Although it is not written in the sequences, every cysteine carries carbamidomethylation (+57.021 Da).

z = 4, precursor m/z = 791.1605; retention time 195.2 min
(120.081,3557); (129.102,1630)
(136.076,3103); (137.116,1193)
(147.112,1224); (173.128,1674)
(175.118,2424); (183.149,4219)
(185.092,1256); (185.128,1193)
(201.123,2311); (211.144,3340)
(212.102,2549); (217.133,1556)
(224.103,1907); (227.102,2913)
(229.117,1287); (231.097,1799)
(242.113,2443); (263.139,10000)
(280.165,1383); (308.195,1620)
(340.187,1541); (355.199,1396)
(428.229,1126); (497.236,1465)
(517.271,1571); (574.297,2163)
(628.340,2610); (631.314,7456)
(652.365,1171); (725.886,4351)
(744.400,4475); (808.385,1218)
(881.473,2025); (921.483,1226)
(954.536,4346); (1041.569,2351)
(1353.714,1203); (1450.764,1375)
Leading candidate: ATSLPSIPNPFPELCSPPSQSPILGGPSSAR - 90%
Modifications: only the fixed ones; Chemical formula: C139H221N37O45S; Calculated mass: 3160.5863 Da; Matched intensity: 65%; Cleavages seen: 10 of 30; Protein match: Growth factor receptor-bound protein 7 (GRB7, Q14451); Residues: 61-91; Order taken from the database: A1-N9, P10-S16, P18-Q20, P22-I23, P27-A30
Fragment annotation: y7+ = 631.314 | y8+ = 744.400 | y15++ = 725.886 | y10+ = 954.536 | internal LP-CO = 183.149 | immonium F = 120.081 | internal LP = 211.144 | internal PE = 227.102 | internal PN = 212.102 | b3-H2O+ = 242.113 | y1+ = 175.118 | y11+ = 1041.569 | internal SL = 201.123 | y6+ = 574.297 | b9+ = 881.473 | internal SL-CO = 173.128 | y5+ = 517.271 | internal PEL = 340.187 | internal PPSQS = 497.236 | b4-H2O+ = 355.199 | y15+ = 1450.764 | internal PS = 185.092 | y14+ = 1353.714 | b7-H2O+ = 652.365

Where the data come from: Biological source: Homo sapiens. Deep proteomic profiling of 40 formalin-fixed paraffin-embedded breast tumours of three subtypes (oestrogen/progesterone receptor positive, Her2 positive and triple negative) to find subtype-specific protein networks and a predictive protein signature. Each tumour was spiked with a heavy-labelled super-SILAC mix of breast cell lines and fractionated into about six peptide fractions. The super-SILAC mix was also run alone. Sample details: material: breast tumour tissue (FFPE) spiked with super-SILAC mix. The sample was digested using trypsin. Precursors were fragmented using HCD.